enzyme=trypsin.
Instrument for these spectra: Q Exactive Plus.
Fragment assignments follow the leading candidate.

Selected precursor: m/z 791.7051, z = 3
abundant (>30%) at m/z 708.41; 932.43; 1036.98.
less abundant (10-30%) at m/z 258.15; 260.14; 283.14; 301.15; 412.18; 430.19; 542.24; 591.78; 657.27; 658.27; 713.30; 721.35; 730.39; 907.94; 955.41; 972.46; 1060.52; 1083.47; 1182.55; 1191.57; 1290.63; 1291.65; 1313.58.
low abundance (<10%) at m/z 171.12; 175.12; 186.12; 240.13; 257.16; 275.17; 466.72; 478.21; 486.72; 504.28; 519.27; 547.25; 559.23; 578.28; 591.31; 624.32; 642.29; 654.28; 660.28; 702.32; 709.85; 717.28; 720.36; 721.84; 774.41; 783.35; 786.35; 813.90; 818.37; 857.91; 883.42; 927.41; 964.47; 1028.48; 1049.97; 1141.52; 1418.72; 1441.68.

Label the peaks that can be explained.
mz,ion
275.17,y2 +QK
504.28,y4 +TQ
591.31,y5 +S
720.36,y6 +E
932.43,y8 +PD
466.72,y8^2+
1060.52,y9 +K
1191.57,y10 +M
1290.63,y11 +V
709.85,y12^2+ +Q
813.90,y14^2+ +AH
907.94,y16^2+ +TS
972.46,y17^2+ +E
1036.98,y18^2+ +E
301.15,b3 +DGK
430.19,b4 +E
559.23,b5 +E
660.28,b6 +T
818.37,b8 +SA
955.41,b9 +H
478.21,b9^2+
1083.47,b10 +Q
542.24,b10^2+
1182.55,b11 +V
591.78,b11^2+
1313.58,b12 +M
1441.68,b13 +K
1049.97,b19^2+
257.16,y2-H2O
258.15,y2-NH3
1028.48,y18-NH3^2+
283.14,b3-H2O
412.18,b4-H2O
186.12,int(GK)
260.14,int(MK)
658.27,int(PDESTQ)
1291.65,y11 isotope

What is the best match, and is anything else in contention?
{"DGKEETSAHQVMKPDESTQQK": "99%"}